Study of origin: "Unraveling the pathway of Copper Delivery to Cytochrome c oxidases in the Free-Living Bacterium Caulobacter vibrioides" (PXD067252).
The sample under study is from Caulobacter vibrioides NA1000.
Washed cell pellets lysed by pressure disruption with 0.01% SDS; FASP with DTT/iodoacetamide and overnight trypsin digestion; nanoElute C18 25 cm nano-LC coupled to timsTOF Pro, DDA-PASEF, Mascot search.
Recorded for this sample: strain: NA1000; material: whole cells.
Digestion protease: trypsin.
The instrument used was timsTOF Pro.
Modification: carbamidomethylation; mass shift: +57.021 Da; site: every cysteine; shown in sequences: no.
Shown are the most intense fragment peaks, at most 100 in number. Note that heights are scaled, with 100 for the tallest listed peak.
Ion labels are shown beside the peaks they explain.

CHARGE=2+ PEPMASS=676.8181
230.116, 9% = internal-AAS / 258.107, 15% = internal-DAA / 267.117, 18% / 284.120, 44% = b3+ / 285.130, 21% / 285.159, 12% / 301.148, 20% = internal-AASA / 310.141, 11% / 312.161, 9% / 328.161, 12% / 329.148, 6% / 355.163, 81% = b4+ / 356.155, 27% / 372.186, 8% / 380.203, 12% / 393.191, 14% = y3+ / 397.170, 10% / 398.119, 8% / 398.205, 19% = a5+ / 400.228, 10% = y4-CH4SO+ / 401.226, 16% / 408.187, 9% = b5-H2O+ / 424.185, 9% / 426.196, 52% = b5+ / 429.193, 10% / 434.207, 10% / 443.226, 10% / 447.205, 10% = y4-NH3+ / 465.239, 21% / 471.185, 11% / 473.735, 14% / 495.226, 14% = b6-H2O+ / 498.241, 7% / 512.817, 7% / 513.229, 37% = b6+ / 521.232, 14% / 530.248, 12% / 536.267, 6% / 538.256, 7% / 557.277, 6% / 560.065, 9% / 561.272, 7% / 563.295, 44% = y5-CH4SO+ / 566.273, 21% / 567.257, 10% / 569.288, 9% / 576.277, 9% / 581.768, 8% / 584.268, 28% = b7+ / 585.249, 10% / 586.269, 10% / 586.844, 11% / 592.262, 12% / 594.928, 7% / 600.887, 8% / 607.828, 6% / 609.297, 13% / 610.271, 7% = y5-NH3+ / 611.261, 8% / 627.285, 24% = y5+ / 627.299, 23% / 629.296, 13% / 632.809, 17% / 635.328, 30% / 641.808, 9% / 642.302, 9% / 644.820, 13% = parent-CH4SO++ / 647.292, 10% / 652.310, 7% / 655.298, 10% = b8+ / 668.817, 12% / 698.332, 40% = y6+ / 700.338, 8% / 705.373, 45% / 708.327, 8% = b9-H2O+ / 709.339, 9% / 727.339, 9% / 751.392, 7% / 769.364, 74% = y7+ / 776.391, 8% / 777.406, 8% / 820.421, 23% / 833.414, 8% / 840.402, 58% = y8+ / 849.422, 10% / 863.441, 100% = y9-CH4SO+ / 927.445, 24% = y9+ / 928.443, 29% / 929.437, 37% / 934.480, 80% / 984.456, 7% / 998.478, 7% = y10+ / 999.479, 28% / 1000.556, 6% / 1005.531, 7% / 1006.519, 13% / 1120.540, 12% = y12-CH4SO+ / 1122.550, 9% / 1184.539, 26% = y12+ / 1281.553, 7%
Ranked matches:
1) APDAASAAAYAAM(ox)R - confident, 99%
PTMs: oxidation on M13 | Chemical formula: C56H89N17O20S | Precursor error: +1.9 ppm | Share of listed intensity explained: 46% | Species: Caulobacter vibrioides | Neutral mass: 1351.622 Da